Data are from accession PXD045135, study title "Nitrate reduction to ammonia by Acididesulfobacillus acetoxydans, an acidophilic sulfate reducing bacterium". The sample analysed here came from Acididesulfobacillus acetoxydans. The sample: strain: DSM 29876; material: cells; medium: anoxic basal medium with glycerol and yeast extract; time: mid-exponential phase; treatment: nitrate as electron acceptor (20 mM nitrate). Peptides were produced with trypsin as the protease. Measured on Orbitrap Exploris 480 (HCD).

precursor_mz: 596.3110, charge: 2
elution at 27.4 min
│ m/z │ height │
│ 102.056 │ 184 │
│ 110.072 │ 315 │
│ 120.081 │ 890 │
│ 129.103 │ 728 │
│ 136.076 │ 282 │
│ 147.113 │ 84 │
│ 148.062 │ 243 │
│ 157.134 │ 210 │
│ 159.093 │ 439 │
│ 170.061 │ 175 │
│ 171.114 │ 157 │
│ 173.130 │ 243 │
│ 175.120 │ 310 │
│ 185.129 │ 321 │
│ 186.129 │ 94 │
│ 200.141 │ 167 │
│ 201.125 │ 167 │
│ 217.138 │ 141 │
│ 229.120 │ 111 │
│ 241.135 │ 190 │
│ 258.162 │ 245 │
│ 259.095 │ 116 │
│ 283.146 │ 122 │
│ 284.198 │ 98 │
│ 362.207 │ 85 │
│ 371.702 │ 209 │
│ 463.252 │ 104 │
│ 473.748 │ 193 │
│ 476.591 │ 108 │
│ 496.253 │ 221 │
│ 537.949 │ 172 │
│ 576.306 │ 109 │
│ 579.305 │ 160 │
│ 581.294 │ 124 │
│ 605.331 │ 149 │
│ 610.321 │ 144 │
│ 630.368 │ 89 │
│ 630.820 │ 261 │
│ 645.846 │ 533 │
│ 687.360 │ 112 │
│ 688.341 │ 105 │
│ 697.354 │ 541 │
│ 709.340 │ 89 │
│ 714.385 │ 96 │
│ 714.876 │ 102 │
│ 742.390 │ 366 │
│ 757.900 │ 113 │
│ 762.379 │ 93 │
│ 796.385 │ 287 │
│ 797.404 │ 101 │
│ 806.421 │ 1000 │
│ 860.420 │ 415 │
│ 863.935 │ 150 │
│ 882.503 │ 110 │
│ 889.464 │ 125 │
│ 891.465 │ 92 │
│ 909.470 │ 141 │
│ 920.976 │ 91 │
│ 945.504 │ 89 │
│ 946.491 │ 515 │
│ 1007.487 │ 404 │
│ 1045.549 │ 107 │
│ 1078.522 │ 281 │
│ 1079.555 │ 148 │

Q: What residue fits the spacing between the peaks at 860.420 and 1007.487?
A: Peak-to-peak difference 147.067; matches phenylalanine (F), residue mass 147.068.

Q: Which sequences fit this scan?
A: IAFYSFTGSAK
Confidence: 99%

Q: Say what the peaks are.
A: 147.113 y1, 362.207 y4, 463.252 y5, 610.321 y6, 697.354 y7, 860.420 y8, 1007.487 y9, 1078.522 y10, 185.129 b2, 129.103 y1-18, 200.141 y2-18, 201.125 y2-17, 157.134 a2, 120.081 immonium F, 136.076 immonium Y

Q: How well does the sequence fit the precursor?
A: Theory gives m/z 596.3059; the error is then +8.6 ppm.

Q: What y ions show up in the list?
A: y1, y4, y5, y6, y7, y8, y9 and y10.

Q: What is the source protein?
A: 3-sulfolactaldehyde dehydrogenase (DEACI_1737, A0A8S0W4R4), residues 221 to 231.

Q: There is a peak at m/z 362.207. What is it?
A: m/z: 362.207 | Ion: y4 | Description: the last 4 residues (GSAK), charge 1+